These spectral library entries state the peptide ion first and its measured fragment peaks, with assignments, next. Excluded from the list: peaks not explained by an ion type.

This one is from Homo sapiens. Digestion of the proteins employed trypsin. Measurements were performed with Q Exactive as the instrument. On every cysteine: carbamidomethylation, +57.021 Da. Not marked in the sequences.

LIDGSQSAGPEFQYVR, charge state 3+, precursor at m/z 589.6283
120.081 2 imm(F)
155.081 1 internal GP
175.119 2 y1
199.108 1 internal PE-CO
199.181 6 a2
216.098 1 internal SQ
227.103 3 internal PE
227.175 2 b2
274.187 2 y2
284.124 2 internal GPE
355.161 2 internal AGPE
420.225 1 y3-NH3
437.251 11 y3
460.736 2 y7-H2O++
469.740 10 y7++
548.287 3 y4-NH3
565.310 18 y4
683.338 7 b7-H2O
712.378 66 y5
823.410 20 y6-H2O
841.418 45 y6
938.473 68 y7
995.494 100 y8
1066.532 21 y9
1153.570 25 y10
ID confidence: 99%

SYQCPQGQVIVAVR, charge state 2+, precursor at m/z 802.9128
223.108 2 a2
251.103 1 b2
289.096 1 internal QC
345.224 2 y3
379.161 2 b3
444.294 2 y4
533.823 3 y10++
539.190 2 b4
557.376 3 y5
656.446 3 y6
784.504 2 y7
841.525 14 y8
969.588 6 y9
1049.611 4 y10-NH3
1066.637 100 y10
1226.667 36 y11
1337.700 5 y12-NH3
ID confidence: 99%

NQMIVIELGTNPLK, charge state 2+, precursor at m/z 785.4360
226.083 3 b2-NH3
243.109 15 b2
357.123 2 b3-NH3
357.250 7 y3
374.149 21 b3
471.293 3 y4
487.234 5 b4
572.343 5 y5
629.360 10 y6
742.442 15 y7
871.489 25 y8
984.572 56 y9
1083.638 100 y10
1196.723 46 y11
1327.769 50 y12
ID confidence: 99%